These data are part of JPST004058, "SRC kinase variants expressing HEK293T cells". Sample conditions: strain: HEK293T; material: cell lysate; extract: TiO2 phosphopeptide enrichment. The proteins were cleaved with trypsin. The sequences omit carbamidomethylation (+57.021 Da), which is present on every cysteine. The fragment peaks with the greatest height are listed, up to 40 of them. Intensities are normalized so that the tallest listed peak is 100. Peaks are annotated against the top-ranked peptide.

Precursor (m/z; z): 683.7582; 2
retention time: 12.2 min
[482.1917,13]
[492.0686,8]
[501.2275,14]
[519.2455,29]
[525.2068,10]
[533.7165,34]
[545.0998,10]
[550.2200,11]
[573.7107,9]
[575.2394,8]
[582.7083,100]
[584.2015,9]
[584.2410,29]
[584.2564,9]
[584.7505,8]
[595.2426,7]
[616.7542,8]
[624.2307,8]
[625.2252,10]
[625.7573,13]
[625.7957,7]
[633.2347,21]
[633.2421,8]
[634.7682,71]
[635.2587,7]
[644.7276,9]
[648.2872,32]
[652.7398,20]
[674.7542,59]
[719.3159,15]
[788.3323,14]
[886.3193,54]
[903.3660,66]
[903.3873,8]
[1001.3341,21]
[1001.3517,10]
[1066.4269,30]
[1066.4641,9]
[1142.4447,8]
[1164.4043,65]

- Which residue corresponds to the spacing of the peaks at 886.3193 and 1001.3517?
  Taking the difference yields 115.0324, in agreement with aspartate (D), residue mass 115.0269.

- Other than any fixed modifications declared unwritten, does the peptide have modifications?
  Yes (phosphorylation on S5).

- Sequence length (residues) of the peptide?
  It contains 11 residues.

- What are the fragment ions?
  y4+ 519.2455, y5+ 648.2872, y6+ 719.3159, y7+ 886.3193, y8+ 1001.3517, y9+ 1164.4043, y9++ 582.7083, y10++ 633.2347, y4-H2O+ 501.2275, y7-H3PO4+ 788.3323, y8-H3PO4+ 903.3660, y9-H3PO4+ 1066.4269, y9-H3PO4++ 533.7165, y9-H2O++ 573.7107, y10-H3PO4++ 584.2410, y10-H2O++ 624.2307, b5-H3PO4+ 550.2200, parent-H3PO4++ 634.7682, parent-H2O++ 674.7542

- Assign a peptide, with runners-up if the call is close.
  TTYDS(ph)AEEENK (near certain)

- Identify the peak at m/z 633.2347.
  m/z 633.2347 represents y10++, namely the last 10 residues (TYDSAEEENK), charge 2+.